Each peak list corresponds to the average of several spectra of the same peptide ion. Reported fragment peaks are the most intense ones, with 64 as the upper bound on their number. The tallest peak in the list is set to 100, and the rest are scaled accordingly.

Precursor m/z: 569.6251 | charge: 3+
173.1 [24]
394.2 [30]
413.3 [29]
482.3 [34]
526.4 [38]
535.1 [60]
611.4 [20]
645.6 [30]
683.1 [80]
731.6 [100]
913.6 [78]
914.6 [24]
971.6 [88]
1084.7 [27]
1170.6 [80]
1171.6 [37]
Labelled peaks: y8 (913.6) | y11 (1170.6) | y13 2+ (683.1) | y4-H2O (394.2) | y12-H2O 2+ (645.6) | y8 isotope (914.6) | y11 isotope (1171.6)
Proposed peptide: NLN[Deamidated]GHSIGPYQIHAGK (confidence 30%) / NLNGHSIGPYQ[Deamidated]IHAGK (confidence 25%)
The fragments leave the site open.

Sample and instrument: This one is from Zea mays. Fragmentation = HCD. The fragment scans are low resolution (about ±0.5 m/z).